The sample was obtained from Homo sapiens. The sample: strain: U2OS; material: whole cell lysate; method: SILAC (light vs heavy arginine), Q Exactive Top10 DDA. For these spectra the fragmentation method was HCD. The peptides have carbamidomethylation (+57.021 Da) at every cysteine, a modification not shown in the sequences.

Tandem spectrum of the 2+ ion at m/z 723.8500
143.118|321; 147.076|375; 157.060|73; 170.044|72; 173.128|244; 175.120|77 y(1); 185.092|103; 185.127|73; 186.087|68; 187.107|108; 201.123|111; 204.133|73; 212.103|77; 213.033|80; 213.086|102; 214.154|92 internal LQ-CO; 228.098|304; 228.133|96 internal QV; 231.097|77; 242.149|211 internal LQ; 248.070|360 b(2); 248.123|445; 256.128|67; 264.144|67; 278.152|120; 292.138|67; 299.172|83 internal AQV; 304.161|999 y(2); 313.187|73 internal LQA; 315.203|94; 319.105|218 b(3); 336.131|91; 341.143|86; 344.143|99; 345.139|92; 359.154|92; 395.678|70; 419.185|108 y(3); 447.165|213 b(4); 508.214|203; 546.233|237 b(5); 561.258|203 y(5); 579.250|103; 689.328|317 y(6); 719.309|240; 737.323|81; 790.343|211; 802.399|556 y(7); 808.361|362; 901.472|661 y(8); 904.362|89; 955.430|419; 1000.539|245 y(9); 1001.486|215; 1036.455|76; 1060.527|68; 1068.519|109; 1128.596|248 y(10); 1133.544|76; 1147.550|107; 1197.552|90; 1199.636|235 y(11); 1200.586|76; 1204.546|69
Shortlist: {"SCAQVVLQAAN(+0.98)ER": 0.90}
Elemental formula: C58H99N19O22S
Mass error: -5.4 ppm
From protein: Fascin (FSCN1, Q16658)